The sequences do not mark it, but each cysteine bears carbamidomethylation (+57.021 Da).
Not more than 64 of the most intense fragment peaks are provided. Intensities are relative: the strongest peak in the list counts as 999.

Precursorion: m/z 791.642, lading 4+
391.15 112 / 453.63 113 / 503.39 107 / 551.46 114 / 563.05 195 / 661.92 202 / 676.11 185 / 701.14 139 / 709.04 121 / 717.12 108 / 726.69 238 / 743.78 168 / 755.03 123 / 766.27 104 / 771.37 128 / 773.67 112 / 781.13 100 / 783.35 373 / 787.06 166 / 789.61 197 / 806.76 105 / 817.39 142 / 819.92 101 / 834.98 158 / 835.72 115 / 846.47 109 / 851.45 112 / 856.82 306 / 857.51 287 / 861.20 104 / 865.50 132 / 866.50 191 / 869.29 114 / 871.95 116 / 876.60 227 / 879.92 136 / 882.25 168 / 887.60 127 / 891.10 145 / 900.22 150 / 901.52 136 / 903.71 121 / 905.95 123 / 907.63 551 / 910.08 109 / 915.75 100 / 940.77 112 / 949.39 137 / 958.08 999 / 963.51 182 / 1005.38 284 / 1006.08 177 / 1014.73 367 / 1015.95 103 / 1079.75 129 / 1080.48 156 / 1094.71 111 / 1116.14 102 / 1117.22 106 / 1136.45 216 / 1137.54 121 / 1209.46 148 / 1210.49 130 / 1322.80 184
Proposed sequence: LKDAQNTYAMLTTFNEIDMSSLIEMRK, 0.99
Elemental formula: C136H223N35O45S3; Matched intensity: 44%; Backbone bonds with an ion: 10 of 26; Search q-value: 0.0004; Protein's organism: Caenorhabditis elegans; Observed mass: 3162.539 Da
Fragment matches:
  563.05 y4
  876.60 y7
  963.51 y8
  1209.46 y10
  1322.80 y11
  661.92 y11^2
  783.35 y13^2
  907.63 y15^2
  958.08 y16^2
  1014.73 y17^2
  1005.38 b9
  503.39 b9^2
  1136.45 b10
  676.11 y5 or b12^2
  771.37 b7 or y6-18
  856.82 y14^2 or b15^2
  1137.54 b10 13C
  1210.49 y10 13C

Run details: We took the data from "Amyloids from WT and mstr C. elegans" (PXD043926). This one is from Caenorhabditis elegans. Recorded for this sample: strain: N2; genotype: wild type; material: whole worms; time: young adult; extract: amyloid enrichment (water-recovered, NaCl-precipitated insoluble fraction). For digestion, trypsin was used. These are HCD spectra acquired on Orbitrap Fusion Lumos. Fragment tolerance: 0.5 m/z.